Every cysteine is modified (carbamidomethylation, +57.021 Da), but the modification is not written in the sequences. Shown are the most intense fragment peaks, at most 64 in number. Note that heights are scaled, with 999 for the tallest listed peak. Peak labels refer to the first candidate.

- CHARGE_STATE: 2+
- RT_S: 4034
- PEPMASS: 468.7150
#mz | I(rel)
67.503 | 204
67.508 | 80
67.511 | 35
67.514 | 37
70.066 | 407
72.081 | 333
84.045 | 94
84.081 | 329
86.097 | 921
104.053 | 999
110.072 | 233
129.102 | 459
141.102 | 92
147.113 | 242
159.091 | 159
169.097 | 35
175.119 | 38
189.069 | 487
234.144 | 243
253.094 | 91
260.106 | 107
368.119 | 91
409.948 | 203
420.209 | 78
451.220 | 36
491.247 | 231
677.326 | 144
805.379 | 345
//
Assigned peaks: {"147.11": "y1", "234.14": "y2", "420.21": "y4", "491.25": "y5", "677.33": "y6", "805.38": "y8", "189.07": "b2", "260.11": "b3", "129.10": "y1-H2O", "84.08": "imm. K-NH3", "104.05": "imm. M", "159.09": "imm. W"}
Possible sequences:
#1 MGAWAADSK [very strong]
Mods: none
Formula: C40H61N11O13S
Calculated mass: 935.4171 Da
Mass error: -1.8 ppm
Intensity explained: 57%
Bond coverage: 7 of 8
Protein: Isocitrate dehydrogenase [NADP] (idh, Q88FS1)
Taxon: Pseudomonas putida
Observed mass: 935.415 Da

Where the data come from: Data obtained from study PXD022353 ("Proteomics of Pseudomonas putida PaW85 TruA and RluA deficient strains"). Sample organism: Pseudomonas putida KT2440. Cleaved with trypsin. The mass spectrometer was LTQ Orbitrap XL.